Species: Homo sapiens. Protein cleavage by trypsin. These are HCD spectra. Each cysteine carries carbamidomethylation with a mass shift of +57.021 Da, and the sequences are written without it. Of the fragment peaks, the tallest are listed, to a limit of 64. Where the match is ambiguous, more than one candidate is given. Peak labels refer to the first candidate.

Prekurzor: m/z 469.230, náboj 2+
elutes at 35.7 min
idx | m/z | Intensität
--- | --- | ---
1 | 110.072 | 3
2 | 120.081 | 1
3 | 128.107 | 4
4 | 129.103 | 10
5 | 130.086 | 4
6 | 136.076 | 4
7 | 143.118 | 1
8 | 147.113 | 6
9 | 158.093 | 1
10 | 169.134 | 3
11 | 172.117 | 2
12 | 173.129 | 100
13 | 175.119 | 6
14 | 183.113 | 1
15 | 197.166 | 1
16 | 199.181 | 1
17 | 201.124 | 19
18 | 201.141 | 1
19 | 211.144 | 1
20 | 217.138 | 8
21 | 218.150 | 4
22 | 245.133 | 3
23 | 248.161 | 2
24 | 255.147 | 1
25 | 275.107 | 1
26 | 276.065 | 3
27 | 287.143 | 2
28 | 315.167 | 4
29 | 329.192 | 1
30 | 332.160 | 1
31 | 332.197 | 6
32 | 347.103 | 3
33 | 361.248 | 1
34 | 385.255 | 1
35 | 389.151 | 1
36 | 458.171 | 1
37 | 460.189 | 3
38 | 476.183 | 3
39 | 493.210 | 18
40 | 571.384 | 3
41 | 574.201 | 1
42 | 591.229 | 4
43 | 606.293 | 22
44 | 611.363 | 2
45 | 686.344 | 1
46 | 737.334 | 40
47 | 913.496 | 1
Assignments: y1-H2O 129.103 | y1-NH3 130.086 | y1 147.113 | a2 173.129 | b2-H2O 183.113 | b2 201.124 | int(LM-CO) 217.138 | y2 218.150 | int(LM) 245.133 | int(CN[Deamidated]) 276.065 | y3-H2O 315.167 | int(CN[Deamidated]A) 347.103 | int(LCN[Deamidated]) 389.151 | int(LCN[Deamidated]A) 460.189 | y4-NH3 476.183 | y4 493.210 | y5 606.293 | y6 737.334
Peptide call: SLMLCN[Deamidated]AK (prob. 99%)
Calculated mass: 936.4409 Da
Protein: Pro-interleukin-16 (IL16, Q14005)
Location: 22-29
Species: Homo sapiens
Precursor neutral mass: 936.445 Da
Residues whose order the peaks leave open: S1-L2, C5-N6